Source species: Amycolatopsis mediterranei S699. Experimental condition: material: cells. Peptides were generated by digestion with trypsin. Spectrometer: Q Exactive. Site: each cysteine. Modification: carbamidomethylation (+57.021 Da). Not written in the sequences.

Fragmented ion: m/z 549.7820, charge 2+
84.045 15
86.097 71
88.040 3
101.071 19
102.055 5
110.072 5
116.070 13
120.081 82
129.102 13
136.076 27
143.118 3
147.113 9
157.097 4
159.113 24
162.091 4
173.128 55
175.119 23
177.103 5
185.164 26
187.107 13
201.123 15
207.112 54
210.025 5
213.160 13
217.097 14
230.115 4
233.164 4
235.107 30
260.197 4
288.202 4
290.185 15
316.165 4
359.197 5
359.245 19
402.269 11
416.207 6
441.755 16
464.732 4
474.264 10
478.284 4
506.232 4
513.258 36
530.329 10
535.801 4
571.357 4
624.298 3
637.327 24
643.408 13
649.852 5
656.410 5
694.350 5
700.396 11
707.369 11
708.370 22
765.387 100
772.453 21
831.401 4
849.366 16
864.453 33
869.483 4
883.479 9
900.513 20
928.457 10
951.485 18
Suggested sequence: FSVGAYDALR 0.99
Precursor mass error: -1.0 ppm | Matched intensity: 55% | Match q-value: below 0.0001 | Protein: O-phosphoserine sulfhydrylase (RAM_39620, A0A9R0UCZ9) | Location: 233-242 | Protein's organism: Amycolatopsis mediterranei
Annotation: 175.119: y1, 288.202: y2, 474.264: y4, 637.327: y5, 708.370: y6, 765.387: y7, 864.453: y8, 951.485: y9, 235.107: b2, 217.097: b2-H2O, 316.165: b3-H2O, 207.112: a2, 129.102: int VG-CO, 157.097: int VG, 159.113: int SV-CO, 187.107: int SV, 86.097: immonium L/I, 88.040: immonium D, 120.081: immonium F, 136.076: immonium Y